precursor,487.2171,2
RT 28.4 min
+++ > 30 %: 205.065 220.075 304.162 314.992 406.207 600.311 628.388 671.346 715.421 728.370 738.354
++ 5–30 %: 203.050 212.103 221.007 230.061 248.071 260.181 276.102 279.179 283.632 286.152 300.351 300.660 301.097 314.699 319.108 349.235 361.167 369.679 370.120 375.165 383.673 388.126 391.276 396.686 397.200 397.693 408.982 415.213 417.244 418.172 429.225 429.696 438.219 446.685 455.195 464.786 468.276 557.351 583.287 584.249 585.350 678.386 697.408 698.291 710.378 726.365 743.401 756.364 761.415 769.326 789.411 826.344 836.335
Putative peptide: C(+57.02)SAS(+79.97)PPLR(+6.02)
P(correct): 0.99
Modifications: carbamidomethylation on C1, phosphorylation on S4 and a heavy SILAC label on R8
Monoisotopic mass: 972.4195 Da
Backbone bonds with an ion: 3 of 7
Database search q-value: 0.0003
Organism: Homo sapiens
Order not fixed by the main ion series: C1-S2, S4-P5, P6-R8
Peaks accounted for:
m/z 391.276: y3
m/z 726.365: y6
m/z 248.071: b2
m/z 319.108: b3
m/z 557.351: y5-H3PO4
m/z 279.179: y5-H3PO4++
m/z 628.388: y6-H3PO4
m/z 314.699: y6-H3PO4++
m/z 715.421: y7-H3PO4
m/z 230.061: b2-H2O
m/z 301.097: b3-H2O
m/z 388.126: b4-H3PO4
m/z 220.075: a2

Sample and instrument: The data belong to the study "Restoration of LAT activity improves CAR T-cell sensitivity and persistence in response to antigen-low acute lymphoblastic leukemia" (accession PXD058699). Sample from Homo sapiens. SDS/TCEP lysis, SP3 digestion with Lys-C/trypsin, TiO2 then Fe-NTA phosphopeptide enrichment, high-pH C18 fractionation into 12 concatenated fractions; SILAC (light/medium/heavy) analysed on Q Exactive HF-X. The protease here was trypsin. Instrument used: Q Exactive HF-X. Fragmentation used: HCD.